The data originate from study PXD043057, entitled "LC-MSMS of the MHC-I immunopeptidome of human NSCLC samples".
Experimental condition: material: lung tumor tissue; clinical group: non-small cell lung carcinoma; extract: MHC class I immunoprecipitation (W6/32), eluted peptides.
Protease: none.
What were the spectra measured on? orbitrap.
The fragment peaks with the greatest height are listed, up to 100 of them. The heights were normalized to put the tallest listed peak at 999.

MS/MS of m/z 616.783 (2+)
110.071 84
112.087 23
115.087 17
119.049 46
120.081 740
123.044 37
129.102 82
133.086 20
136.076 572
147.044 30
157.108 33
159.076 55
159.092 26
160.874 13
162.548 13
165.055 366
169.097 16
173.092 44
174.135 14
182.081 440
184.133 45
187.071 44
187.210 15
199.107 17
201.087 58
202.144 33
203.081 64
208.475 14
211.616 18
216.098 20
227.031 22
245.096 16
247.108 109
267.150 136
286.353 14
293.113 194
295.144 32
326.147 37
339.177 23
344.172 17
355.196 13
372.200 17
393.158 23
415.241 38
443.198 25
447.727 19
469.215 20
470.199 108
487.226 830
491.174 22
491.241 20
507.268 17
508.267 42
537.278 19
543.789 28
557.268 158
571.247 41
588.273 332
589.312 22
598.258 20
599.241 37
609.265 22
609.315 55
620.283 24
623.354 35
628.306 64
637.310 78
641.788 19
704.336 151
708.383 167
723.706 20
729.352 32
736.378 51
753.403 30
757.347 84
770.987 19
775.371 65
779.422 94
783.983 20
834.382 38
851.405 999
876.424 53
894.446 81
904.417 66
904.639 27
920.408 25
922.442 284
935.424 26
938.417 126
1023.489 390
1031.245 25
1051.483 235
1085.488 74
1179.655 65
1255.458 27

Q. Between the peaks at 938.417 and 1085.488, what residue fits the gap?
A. The difference is 147.071, which corresponds to phenylalanine (F), residue mass 147.068.

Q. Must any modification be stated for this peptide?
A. Negative.

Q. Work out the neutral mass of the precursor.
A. With 1.00728 as the proton mass, (m/z − 1.00728) × 2 = 1231.551 Da.

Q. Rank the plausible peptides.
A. {"FFGREVDAEY": "99%"}

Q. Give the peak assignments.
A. y1 182.081; y8 938.417; y9 1085.488; b2 295.144; b4 508.267; b5 637.310; b6 736.378; b7 851.405; b8 922.442; b9 1051.483; y2-H2O 293.113; y8-H2O 920.408; b4-NH3 491.241; b5-NH3 620.283; b7-NH3 834.382; a2 267.150; a5 609.315; a6 708.383; a8 894.446; a9 1023.489; int(DA-CO) 159.076; int(AE-CO) 173.092; int(DA) 187.071; int(AE) 201.087; immonium R-NH3 112.087; immonium F 120.081; immonium Y 136.076